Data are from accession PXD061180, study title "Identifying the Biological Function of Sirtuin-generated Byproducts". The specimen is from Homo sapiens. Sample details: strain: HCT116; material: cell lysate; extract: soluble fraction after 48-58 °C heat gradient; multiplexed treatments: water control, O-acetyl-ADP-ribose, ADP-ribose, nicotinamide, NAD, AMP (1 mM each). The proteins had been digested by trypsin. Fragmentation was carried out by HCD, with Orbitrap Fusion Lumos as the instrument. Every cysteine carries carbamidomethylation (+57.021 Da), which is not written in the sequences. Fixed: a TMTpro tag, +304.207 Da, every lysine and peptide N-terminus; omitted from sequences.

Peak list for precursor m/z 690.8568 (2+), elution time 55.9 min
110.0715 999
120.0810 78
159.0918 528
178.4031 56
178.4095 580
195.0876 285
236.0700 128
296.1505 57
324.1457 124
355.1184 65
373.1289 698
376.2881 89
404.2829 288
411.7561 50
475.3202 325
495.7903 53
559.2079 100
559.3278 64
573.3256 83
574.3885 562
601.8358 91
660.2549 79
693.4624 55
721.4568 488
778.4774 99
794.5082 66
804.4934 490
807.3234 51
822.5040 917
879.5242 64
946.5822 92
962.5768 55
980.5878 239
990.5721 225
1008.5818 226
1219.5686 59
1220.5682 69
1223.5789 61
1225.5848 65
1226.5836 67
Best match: VAVFTWHGC
How sure: 99%
Alternative assignments: none in contention
Monoisotopic mass: 1379.6981 Da
Precursor error: +0.7 ppm
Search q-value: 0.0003
Protein: Polyribonucleotide 5'-hydroxyl-kinase Clp1 (CLP1, Q92989)
Position in protein: 63-71
Fragment annotation:
110.0715,imm. H
120.0810,imm. F
159.0918,imm. W
195.0876,int. HG
236.0700,y2
296.1505,int. WH-CO
324.1457,int. WH
355.1184,y3-H2O
373.1289,y3
376.2881,a1
404.2829,b1
475.3202,b2
559.2079,y4
573.3256,b7(2+)
574.3885,b3
601.8358,b8(2+)
660.2549,y5
693.4624,a4
721.4568,b4
794.5082,a5
804.4934,b5-H2O
807.3234,y6
822.5040,b5
980.5878,a6
990.5721,b6-H2O
1008.5818,b6